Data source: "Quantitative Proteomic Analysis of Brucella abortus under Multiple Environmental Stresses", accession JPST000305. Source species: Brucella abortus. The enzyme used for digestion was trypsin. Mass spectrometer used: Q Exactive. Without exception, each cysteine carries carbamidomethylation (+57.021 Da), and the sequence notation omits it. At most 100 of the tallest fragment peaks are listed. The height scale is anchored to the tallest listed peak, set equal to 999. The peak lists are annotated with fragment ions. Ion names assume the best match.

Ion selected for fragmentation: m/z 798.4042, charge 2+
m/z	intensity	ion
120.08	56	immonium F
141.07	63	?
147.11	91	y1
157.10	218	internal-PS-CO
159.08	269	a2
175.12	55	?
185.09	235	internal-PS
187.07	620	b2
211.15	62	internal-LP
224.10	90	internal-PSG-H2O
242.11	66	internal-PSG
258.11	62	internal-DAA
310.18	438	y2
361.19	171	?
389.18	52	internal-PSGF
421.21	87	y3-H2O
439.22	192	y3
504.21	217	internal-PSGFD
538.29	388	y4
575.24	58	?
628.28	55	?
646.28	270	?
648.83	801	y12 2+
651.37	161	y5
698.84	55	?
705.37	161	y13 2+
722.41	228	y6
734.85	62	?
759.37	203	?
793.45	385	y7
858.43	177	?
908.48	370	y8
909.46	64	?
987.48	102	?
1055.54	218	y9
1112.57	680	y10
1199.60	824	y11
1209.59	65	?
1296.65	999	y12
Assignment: GELPSGFDAAIVEYK, 99%
Modified residues: none
Theoretical neutral mass: 1594.7879 Da
Precursor mass error: +3.7 ppm
Intensity explained: 85%
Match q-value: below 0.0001
Protein: Transketolase (tkt, Q57BF3)
Residues: 328-342
Residues whose order the peaks leave open: G1-E2